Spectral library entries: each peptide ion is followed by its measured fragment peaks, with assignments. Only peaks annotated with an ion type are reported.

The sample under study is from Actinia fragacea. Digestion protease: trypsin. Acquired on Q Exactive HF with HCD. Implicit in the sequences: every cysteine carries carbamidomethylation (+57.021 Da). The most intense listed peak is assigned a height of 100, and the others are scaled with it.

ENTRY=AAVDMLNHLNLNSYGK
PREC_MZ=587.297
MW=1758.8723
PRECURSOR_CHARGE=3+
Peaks
104.053 = 35 "immonium M", 110.071 = 37 "immonium H", 115.086 = 100 "a2", 129.102 = 53 "y1-H2O", 130.086 = 18 "y1-NH3",
136.075 = 50 "immonium Y", 143.081 = 78 "b2", 147.112 = 38 "y1", 186.123 = 16 "y2-H2O", 187.107 = 15 "y2-NH3",
204.133 = 62 "y2", 215.102 = 20 "internal-VD", 219.079 = 20 "internal-DM-CO", 228.133 = 18 "internal-LN", 247.073 = 25 "internal-DM",
286.139 = 23 "internal-AVD", 346.141 = 15 "internal-VDM", 365.191 = 16 "internal-LNH", 367.196 = 26 "y3", 454.227 = 23 "y4",
523.275 = 16 "y9 2+", 568.269 = 14 "y5", 681.355 = 15 "y6", 702.355 = 19 "y12 2+", 759.867 = 40 "y13 2+",
795.395 = 36 "y7", 809.399 = 18 "y14 2+", 908.479 = 32 "y8", 1045.536 = 22 "y9", 1159.579 = 17 "y10"
Assignment confidence: very strong, 99%

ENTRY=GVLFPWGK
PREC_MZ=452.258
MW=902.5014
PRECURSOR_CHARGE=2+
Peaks
120.080 = 53 "immonium F", 129.102 = 100 "a2", 130.086 = 5 "y1-NH3", 147.112 = 7 "y1", 157.097 = 21 "b2",
159.091 = 4 "immonium W", 204.134 = 11 "y2", 233.164 = 15 "internal-LF-CO", 245.127 = 3 "internal-FP", 256.143 = 8 "internal-PW-CO",
261.158 = 6 "internal-LF", 270.180 = 9 "b3", 284.139 = 15 "internal-PW", 341.161 = 5 "internal-PWG", 390.212 = 14 "y3",
469.253 = 4 "y4-H2O", 487.264 = 68 "y4", 634.331 = 21 "y5", 747.413 = 8 "y6"
Assignment confidence: very strong, 99%